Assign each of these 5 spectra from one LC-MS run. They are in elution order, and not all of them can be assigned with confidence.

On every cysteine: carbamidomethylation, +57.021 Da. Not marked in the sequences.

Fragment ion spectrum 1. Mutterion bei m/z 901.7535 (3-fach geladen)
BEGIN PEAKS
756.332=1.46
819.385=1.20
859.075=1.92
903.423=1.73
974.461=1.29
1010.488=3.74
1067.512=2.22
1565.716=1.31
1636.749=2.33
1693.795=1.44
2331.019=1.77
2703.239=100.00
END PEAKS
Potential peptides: {"GAP(+15.99)GDRGEP(+15.99)GPP(+15.99)GPAGFAGPPGADGQP(+15.99)GAK": "15%", "GAP(+15.99)GDRGEP(+15.99)GPP(+15.99)GPAGFAGPP(+15.99)GADGQPGAK": "15%"}
Localization is not certain.
Ion assignments, assuming the first:
BEGIN PEAKS
756.332=1.46 b8
819.385=1.20 ?
859.075=1.92 ?
903.423=1.73 ?
974.461=1.29 y22²⁺
1010.488=3.74 y11
1067.512=2.22 y12
1565.716=1.31 b17
1636.749=2.33 b18
1693.795=1.44 ?
2331.019=1.77 ?
2703.239=100.00 p
END PEAKS

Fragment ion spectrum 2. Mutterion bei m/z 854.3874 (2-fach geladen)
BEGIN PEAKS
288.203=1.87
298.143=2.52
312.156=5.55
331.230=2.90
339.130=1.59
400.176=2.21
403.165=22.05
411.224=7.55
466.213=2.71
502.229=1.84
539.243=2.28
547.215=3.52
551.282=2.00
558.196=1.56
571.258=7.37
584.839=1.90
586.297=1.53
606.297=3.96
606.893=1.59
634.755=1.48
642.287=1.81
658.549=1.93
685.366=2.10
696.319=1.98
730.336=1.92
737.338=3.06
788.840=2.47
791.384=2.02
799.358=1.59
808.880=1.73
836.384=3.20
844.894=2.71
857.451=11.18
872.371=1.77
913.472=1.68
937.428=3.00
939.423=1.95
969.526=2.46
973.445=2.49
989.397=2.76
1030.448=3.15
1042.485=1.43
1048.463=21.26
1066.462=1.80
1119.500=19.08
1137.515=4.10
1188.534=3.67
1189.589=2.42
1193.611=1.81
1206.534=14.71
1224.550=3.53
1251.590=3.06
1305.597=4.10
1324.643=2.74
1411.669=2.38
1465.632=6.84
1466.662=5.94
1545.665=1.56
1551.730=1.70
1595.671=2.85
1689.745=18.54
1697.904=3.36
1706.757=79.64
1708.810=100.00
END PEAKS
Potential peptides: {"IECVSAE(-18.01)TTEDCIAK": "75%", "IECVS(-18.01)AETTEDCIAK": "5%", "IECVSAET(-18.01)TEDCIAK": "5%"}
Localization is not certain.
Ion assignments, assuming the first:
BEGIN PEAKS
288.203=1.87 ?
298.143=2.52 ?
312.156=5.55 ?
331.230=2.90 y3
339.130=1.59 ?
400.176=2.21 ?
403.165=22.05 b3
411.224=7.55 ?
466.213=2.71 ?
502.229=1.84 b4
539.243=2.28 ?
547.215=3.52 ?
551.282=2.00 ?
558.196=1.56 ?
571.258=7.37 b5-H2O
584.839=1.90 ?
586.297=1.53 ?
606.297=3.96 y5
606.893=1.59 ?
634.755=1.48 ?
642.287=1.81 b6-H2O
658.549=1.93 ?
685.366=2.10 ?
696.319=1.98 ?
730.336=1.92 ?
737.338=3.06 ?
788.840=2.47 y14-H2O²⁺
791.384=2.02 ?
799.358=1.59 ?
808.880=1.73 ?
836.384=3.20 y7
844.894=2.71 ?
857.451=11.18 ?
872.371=1.77 b8
913.472=1.68 ?
937.428=3.00 y8
939.423=1.95 ?
969.526=2.46 ?
973.445=2.49 b9
989.397=2.76 ?
1030.448=3.15 y9-H2O
1042.485=1.43 ?
1048.463=21.26 y9
1066.462=1.80 ?
1119.500=19.08 y10
1137.515=4.10 ?
1188.534=3.67 y11-H2O
1189.589=2.42 ?
1193.611=1.81 ?
1206.534=14.71 y11
1224.550=3.53 ?
1251.590=3.06 ?
1305.597=4.10 y12
1324.643=2.74 ?
1411.669=2.38 ?
1465.632=6.84 y13
1466.662=5.94 ?
1545.665=1.56 ?
1551.730=1.70 ?
1595.671=2.85 ?
1689.745=18.54 ?
1697.904=3.36 ?
1706.757=79.64 ?
1708.810=100.00 ?
END PEAKS

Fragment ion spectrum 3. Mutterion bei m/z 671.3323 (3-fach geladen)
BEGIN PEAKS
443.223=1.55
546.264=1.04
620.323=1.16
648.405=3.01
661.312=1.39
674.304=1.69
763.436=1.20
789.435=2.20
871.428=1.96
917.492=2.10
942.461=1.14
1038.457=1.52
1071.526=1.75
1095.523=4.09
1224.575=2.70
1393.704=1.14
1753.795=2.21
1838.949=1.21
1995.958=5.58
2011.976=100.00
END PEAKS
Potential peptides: {"QLKE(-18.01)HAVEGDCDFQLLK": "20%", "QLKEHAVE(-18.01)GDCDFQLLK": "15%"}
Localization is not certain.
Ion assignments, assuming the first:
BEGIN PEAKS
443.223=1.55 ?
546.264=1.04 ?
620.323=1.16 ?
648.405=3.01 y5
661.312=1.39 ?
674.304=1.69 ?
763.436=1.20 y6
789.435=2.20 ?
871.428=1.96 ?
917.492=2.10 b8
942.461=1.14 y16²⁺
1038.457=1.52 ?
1071.526=1.75 b10-H2O
1095.523=4.09 y9
1224.575=2.70 y10
1393.704=1.14 ?
1753.795=2.21 y15-NH3
1838.949=1.21 ?
1995.958=5.58 ?
2011.976=100.00 ?
END PEAKS

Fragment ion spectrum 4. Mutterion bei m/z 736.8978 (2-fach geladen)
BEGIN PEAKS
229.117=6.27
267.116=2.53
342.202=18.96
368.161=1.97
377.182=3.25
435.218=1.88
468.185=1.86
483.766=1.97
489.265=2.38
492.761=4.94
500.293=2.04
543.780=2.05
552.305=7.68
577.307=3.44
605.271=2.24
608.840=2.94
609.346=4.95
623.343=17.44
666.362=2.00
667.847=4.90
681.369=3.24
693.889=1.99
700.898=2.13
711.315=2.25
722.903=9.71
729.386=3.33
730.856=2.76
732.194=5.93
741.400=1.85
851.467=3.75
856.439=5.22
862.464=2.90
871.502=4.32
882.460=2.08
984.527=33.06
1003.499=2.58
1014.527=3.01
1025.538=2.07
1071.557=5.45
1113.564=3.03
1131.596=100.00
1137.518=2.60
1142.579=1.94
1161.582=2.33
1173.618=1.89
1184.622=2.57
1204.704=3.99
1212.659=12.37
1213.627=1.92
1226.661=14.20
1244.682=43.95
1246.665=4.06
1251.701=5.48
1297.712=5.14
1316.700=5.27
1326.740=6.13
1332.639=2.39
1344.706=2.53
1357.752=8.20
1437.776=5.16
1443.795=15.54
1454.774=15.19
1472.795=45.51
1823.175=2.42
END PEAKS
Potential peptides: {"DLLFKDS(-18.01)AHGFLK": "55%", "DLLFKD(-18.01)SAHGFLK": "20%"}
Localization is not certain.
Ion assignments, assuming the first:
BEGIN PEAKS
229.117=6.27 b2
267.116=2.53 ?
342.202=18.96 b3
368.161=1.97 ?
377.182=3.25 ?
435.218=1.88 ?
468.185=1.86 ?
483.766=1.97 y9-H2O²⁺
489.265=2.38 b4
492.761=4.94 y9²⁺
500.293=2.04 ?
543.780=2.05 ?
552.305=7.68 ?
577.307=3.44 ?
605.271=2.24 ?
608.840=2.94 ?
609.346=4.95 ?
623.343=17.44 ?
666.362=2.00 ?
667.847=4.90 ?
681.369=3.24 ?
693.889=1.99 ?
700.898=2.13 ?
711.315=2.25 ?
722.903=9.71 ?
729.386=3.33 ?
730.856=2.76 ?
732.194=5.93 ?
741.400=1.85 y7
851.467=3.75 ?
856.439=5.22 y8
862.464=2.90 ?
871.502=4.32 ?
882.460=2.08 ?
984.527=33.06 y9
1003.499=2.58 ?
1014.527=3.01 ?
1025.538=2.07 ?
1071.557=5.45 ?
1113.564=3.03 y10-H2O
1131.596=100.00 y10
1137.518=2.60 ?
1142.579=1.94 ?
1161.582=2.33 ?
1173.618=1.89 ?
1184.622=2.57 ?
1204.704=3.99 ?
1212.659=12.37 ?
1213.627=1.92 ?
1226.661=14.20 y11-H2O
1244.682=43.95 y11
1246.665=4.06 ?
1251.701=5.48 ?
1297.712=5.14 ?
1316.700=5.27 ?
1326.740=6.13 ?
1332.639=2.39 ?
1344.706=2.53 ?
1357.752=8.20 y12
1437.776=5.16 ?
1443.795=15.54 ?
1454.774=15.19 ?
1472.795=45.51 ?
1823.175=2.42 ?
END PEAKS

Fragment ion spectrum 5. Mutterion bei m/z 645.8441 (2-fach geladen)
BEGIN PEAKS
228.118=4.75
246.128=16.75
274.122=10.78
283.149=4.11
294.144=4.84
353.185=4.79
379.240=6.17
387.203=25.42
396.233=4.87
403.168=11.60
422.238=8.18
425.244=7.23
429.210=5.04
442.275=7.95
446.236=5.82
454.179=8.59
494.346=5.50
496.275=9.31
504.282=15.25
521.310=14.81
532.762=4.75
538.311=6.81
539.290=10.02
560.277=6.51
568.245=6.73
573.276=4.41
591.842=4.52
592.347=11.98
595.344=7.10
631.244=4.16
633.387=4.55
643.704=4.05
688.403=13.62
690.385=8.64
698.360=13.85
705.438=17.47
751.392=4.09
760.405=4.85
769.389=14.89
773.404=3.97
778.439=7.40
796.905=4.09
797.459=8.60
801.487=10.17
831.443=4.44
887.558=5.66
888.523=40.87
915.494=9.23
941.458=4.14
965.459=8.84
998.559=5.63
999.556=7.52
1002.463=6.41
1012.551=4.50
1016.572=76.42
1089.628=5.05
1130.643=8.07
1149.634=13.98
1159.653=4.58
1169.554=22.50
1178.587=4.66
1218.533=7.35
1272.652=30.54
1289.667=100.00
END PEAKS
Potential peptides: unknown

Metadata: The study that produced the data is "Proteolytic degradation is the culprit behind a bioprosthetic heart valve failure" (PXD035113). Sampled organism(s): Homo sapiens. The protease used was trypsin. MS used: maXis.